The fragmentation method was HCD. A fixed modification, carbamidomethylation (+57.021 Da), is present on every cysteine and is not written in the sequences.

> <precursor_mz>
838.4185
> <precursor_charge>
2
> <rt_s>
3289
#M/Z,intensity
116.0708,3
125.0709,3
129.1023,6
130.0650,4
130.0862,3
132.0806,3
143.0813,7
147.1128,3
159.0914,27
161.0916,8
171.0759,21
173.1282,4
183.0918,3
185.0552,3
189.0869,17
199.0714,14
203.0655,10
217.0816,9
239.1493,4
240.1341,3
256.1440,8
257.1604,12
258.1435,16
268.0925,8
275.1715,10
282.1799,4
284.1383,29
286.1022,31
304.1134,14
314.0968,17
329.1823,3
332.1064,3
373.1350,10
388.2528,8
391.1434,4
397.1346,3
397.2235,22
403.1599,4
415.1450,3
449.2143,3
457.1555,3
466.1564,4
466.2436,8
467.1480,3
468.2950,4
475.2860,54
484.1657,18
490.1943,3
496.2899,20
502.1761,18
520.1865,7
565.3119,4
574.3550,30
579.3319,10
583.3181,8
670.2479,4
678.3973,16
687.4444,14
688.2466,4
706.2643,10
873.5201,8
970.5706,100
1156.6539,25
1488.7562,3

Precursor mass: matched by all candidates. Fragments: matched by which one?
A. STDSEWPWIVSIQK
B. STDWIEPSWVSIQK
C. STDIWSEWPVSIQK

The peptide is STDSEWPWIVSIQK (A).

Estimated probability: 0.99
Assignments: y1-18 = 129.1023; y1-17 = 130.0862; y1 = 147.1128; W immonium = 159.0914; a2 = 161.0916; b2-18 = 171.0759; int(DS-18) = 185.0552; b2 = 189.0869; int(TD-18) = 199.0714; int(DS) = 203.0655; int(TD) = 217.0816; int(WP-28) = 256.1440; y2-18 = 257.1604; y2-17 = 258.1435; y2 = 275.1715; int(WP) = 284.1383; b3-18 = 286.1022; b3 = 304.1134; int(DSE-18) = 314.0968; int(SIQ) = 329.1823; int(DSE) = 332.1064; b4-18 = 373.1350; y3 = 388.2528; b4 = 391.1434; int(PWI) = 397.2235; int(SEW) = 403.1599; y4 = 475.2860; int(PWIV) = 496.2899; b5-18 = 502.1761; b5 = 520.1865; y5 = 574.3550; y6 = 687.4444; b6-18 = 688.2466; b6 = 706.2643; y7 = 873.5201; y8 = 970.5706; y9 = 1156.6539